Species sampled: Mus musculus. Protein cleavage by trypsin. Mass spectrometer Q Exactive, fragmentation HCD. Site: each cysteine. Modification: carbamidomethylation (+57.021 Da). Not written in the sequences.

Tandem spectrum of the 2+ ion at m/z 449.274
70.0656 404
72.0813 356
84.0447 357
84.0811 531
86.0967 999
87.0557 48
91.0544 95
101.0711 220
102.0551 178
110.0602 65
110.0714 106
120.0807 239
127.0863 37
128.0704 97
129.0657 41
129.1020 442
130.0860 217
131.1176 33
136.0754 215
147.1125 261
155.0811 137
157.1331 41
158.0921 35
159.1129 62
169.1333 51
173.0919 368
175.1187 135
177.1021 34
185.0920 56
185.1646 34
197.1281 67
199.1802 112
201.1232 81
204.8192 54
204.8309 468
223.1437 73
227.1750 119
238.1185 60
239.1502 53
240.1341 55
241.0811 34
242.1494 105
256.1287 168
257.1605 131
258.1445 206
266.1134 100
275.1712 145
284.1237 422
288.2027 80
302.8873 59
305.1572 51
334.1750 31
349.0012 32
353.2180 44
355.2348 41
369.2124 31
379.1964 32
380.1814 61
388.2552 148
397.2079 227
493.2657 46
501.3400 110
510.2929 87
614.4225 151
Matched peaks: 147.1125 -> y1, 275.1712 -> y2, 388.2552 -> y3, 501.3400 -> y4, 614.4225 -> y5, 284.1237 -> b2, 397.2079 -> b3, 510.2929 -> b4, 129.1020 -> y1-H2O, 130.0860 -> y1-NH3, 257.1605 -> y2-H2O, 258.1445 -> y2-NH3, 266.1134 -> b2-H2O, 379.1964 -> b3-H2O, 380.1814 -> b3-NH3, 493.2657 -> b4-NH3, 128.0704 -> a1, 256.1287 -> a2, 369.2124 -> a3, 355.2348 -> QIL internal, 84.0447 -> immonium E-H2O, 84.0811 -> immonium K-NH3, 86.0967 -> immonium L/I, 101.0711 -> immonium Q, 102.0551 -> immonium E
Proposed peptides:
- (+26.02)-EQILLQK (likely, 80%)